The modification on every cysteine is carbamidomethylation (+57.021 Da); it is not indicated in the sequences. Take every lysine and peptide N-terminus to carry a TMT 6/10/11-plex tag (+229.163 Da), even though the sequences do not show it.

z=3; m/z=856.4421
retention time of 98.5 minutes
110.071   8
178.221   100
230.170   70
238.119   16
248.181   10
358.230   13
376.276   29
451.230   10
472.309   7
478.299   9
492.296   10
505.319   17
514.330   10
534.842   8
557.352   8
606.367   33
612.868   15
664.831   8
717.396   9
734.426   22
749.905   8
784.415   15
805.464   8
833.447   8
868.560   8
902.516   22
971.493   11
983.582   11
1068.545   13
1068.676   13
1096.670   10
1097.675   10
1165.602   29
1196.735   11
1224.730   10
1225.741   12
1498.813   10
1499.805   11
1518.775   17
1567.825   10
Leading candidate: QRPLTASLQCNS[+79.9663]PAQTEK
Match probability: 0.99
Modified residues: phosphorylation on S12
Monoisotopic mass: 2566.2980 Da
Precursor error: +2.5 ppm
Explained intensity: 59%
Backbone bonds with an ion: 12 of 17
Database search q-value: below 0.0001
From protein: CGG triplet repeat-binding protein 1 (Cggbp1, Q8BHG9)
Residues: 83-100
Species: Mus musculus
Order not shown by the fragments: P3-S7, C10-N11
Assigned peaks:
cleaved tag: 230.170
b1: 358.230
y1: 376.276
b7 2+: 492.296
y2: 505.319
b2: 514.330
y3: 606.367
b9 2+: 612.868
y4-NH3: 717.396
y4: 734.426
b11 2+: 749.905
b12-H3PO4 2+: 784.415
y5: 805.464
y6: 902.516
b7: 983.582
a8: 1068.676
b8: 1096.670
b8 isotope: 1097.675
a9: 1196.735
b9: 1224.730
b9 isotope: 1225.741
b11: 1498.813
b11 isotope: 1499.805
b12-H3PO4: 1567.825

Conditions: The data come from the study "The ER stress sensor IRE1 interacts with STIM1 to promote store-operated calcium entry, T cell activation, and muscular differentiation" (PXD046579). The sample analysed here came from Mus musculus. Sample conditions: strain: mouse embryonic fibroblasts; material: cells; medium: 25 mM glucose medium; extract: Fe-NTA phosphopeptide enrichment; mixed genotypes: IRE1 knockout and IRE1 knockout with IRE1-HA re-expression. Proteolysis: trypsin. Fragment spectra were generated by HCD and measured on Orbitrap Fusion Lumos.